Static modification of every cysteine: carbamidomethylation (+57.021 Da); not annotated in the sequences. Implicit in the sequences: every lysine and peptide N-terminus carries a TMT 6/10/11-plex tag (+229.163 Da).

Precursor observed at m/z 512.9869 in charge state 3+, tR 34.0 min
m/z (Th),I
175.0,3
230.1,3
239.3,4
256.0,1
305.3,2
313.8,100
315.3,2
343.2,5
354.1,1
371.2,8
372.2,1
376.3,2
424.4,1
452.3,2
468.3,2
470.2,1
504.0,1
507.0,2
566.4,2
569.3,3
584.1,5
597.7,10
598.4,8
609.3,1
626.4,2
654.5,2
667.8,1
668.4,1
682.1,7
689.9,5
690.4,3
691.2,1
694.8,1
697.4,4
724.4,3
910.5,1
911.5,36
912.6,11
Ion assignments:
ion	m/z
y1+ +R	175.0
y5+	626.4
y5++	313.8
y11++	597.7
b1+ +L	343.2
b5+	697.4
b7+ +VD	911.5
b9++ +VR	584.1
b11++ +PV	682.1
y6-NH3+	724.4
prec-H2O+++	507.0
b7+ 13C	912.6
Leading candidate: LPGSLVDVRPVR
Match confidence: 0.99
Other possibilities: nothing close
Share of listed intensity explained: 75% | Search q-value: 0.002 | Source protein: Small ribosomal subunit protein bS1 (rpsA, P0AG69) | Residues: 131-142 | Species: Escherichia coli | Specificity: one end was not made by the enzyme

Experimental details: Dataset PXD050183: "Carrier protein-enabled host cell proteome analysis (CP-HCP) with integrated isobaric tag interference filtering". Sample from Escherichia coli. Sample conditions: strain: DH5-alpha; material: cell lysate digest; medium: LB broth. Digestion protease: trypsin. The instrument in this experiment was Orbitrap Fusion; ions were fragmented by CID. Fragment tolerance: 0.5 m/z.